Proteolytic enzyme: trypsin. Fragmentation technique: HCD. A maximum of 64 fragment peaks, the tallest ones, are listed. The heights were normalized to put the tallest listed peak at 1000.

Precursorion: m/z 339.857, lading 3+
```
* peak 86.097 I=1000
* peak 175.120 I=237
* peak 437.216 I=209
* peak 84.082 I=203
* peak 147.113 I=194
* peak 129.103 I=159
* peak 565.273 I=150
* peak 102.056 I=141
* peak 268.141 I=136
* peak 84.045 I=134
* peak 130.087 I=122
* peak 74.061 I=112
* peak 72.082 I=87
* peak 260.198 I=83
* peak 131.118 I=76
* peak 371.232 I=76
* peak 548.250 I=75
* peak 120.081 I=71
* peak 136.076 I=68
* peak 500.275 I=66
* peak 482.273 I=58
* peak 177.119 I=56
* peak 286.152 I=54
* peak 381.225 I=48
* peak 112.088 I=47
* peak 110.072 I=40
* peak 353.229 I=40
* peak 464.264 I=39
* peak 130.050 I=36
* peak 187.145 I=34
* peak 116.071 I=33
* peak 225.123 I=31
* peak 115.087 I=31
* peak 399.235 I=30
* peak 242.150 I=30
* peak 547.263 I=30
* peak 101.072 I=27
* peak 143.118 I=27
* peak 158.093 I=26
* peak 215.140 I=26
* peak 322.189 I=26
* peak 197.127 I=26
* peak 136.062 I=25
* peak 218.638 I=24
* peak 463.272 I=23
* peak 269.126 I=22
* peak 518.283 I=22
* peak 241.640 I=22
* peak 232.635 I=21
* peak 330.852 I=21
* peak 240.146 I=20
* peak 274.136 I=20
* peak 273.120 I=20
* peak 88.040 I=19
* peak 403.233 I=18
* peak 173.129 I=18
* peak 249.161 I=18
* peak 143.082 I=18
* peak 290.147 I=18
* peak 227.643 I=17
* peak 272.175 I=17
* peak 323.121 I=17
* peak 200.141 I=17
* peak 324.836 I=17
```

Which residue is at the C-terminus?
Residue: lysine (K).

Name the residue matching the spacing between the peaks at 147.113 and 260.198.
The gap comes to 113.085. The residue that fits is leucine or isoleucine (L/I), residue mass 113.084.

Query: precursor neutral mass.
That works out to 1016.549 Da: (m/z − 1.00728) × 3.

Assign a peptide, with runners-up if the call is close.
ERLTEELK
How sure: highly likely

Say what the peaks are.
86.097 is imm. L/I; 84.082 is imm. K-NH3; 147.113 is y1; 129.103 is y1-H2O; 102.056 is a1; 268.141 is b2-H2O; 84.045 is imm. E-H2O; 130.087 is y1-NH3; 74.061 is y1 2+; 260.198 is y2; 371.232 is y3-H2O; 500.275 is y4-H2O; 482.273 is b4-H2O; 286.152 is b2; 381.225 is b3-H2O; 112.088 is imm. R-NH3; 187.145 is internal LT-CO; 399.235 is b3; 215.140 is internal LT; 197.127 is internal LT-H2O; 269.126 is b2-NH3; 518.283 is y4; 241.640 is b4-H2O 2+

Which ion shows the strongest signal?
The peak at m/z 86.097 is assigned to imm. L/I, which represents the immonium ion of leucine or isoleucine.

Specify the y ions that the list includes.
y1, y2 and y4.